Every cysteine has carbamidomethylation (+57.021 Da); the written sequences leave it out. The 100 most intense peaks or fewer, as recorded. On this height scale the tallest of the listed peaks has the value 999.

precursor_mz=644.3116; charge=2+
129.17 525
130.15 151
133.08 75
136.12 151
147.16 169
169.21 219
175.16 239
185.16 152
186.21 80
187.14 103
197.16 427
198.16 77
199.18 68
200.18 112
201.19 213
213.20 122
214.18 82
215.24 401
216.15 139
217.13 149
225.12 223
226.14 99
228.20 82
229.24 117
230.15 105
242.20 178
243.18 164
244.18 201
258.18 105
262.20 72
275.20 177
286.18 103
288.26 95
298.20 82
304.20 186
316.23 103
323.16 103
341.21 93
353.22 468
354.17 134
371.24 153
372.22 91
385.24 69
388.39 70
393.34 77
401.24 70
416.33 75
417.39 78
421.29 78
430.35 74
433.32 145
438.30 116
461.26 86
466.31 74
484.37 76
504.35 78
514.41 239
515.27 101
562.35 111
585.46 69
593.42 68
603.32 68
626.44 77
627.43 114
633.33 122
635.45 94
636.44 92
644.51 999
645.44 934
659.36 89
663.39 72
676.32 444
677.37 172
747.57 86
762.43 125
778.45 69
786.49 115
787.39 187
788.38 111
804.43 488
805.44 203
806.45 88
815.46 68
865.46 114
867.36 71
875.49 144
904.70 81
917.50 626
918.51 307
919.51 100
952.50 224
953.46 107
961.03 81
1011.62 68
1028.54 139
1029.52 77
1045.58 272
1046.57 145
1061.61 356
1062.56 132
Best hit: ELQLQNEEER, probability 99%
PTMs: none
Calculated mass: 1286.6103 Da
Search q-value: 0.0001
Protein match: Uncharacterized protein (A0A913XA20)
Position in protein: 1849-1858
Organism: Exaiptasia diaphana
Precursor neutral mass: 1286.609 Da
Explained peaks: y1 at 175.16, a2 at 215.24, b2-H2O at 225.12, b2 at 243.18, y2-H2O at 286.18, y2 at 304.20, b3-H2O at 353.22, b3 at 371.24, y3 at 433.32, b4-H2O at 466.31, b4 at 484.37, y4 at 562.35, p-H2O²⁺ at 635.45, y5-NH3 at 659.36, y5 at 676.32, y5 M+1 at 677.37, y6-NH3 at 787.39, y6-NH3 M+1 at 788.38, y6 at 804.43, y6 M+1 at 805.44, y7 at 917.50, y7 M+1 at 918.51, y8-NH3 at 1028.54, y8-NH3 M+1 at 1029.52, y8 at 1045.58, y8 M+1 at 1046.57

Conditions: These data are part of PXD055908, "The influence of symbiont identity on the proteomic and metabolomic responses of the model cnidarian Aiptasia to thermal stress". Sampled organism(s): Exaiptasia diaphana. Sample details: material: host tissue fraction (symbionts removed). For digestion, trypsin was used. Data were collected with HCD fragmentation on Orbitrap Fusion Lumos. Fragment masses are of low resolution, good to about 0.5 m/z.